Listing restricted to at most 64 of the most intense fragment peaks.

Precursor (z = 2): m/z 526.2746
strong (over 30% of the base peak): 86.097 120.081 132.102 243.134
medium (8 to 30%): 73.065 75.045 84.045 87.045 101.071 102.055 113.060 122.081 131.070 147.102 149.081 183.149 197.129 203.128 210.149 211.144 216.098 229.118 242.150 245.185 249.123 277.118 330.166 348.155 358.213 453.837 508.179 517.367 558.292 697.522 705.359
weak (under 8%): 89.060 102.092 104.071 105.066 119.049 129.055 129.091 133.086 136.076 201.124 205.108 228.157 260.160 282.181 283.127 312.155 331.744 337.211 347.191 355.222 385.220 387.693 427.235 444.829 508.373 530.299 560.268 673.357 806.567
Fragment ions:
- y1, 132.102
- y2, 260.160
- y3, 347.191
- b2, 277.118
- b3, 348.155
- b5, 558.292
- b6, 705.359
- y2-H2O, 242.150
- y2-NH3, 243.134
- y3-NH3, 330.166
- a2, 249.123
- a5, 530.299
- int(PL-CO), 183.149
- int(PL), 211.144
- int(SQ), 216.098
- int(APL), 282.181
- int(PLF), 358.213
- imm. E-H2O, 84.045
- imm. L/I, 86.097
- imm. Q, 101.071
- imm. E, 102.055
- imm. F, 120.081
Peptide: FEAPLFSQL
Match confidence: very high, 99%
Modifications: none | Chemical formula: C51H74N10O14 | Theoretical neutral mass: 1050.5386 Da | Mass error: -3.8 ppm | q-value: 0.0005 | Protein: HEAT repeat-containing protein 1 (HEATR1, Q9H583) | Residues: 65-73 | Protein's organism: Homo sapiens | Order not shown by the fragments: F1-E2, P4-L5

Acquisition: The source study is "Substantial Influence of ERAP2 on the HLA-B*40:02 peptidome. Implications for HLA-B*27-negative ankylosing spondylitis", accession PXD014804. Material from Homo sapiens was analysed. Sample details: strain: HMy2.C1R transfected with HLA-B*40:02; material: B lymphoblastoid cells; extract: HLA class I-bound peptides (W6/32 immunoaffinity, acid elution). The samples were not digested with a protease. Acquired on Q Exactive with HCD.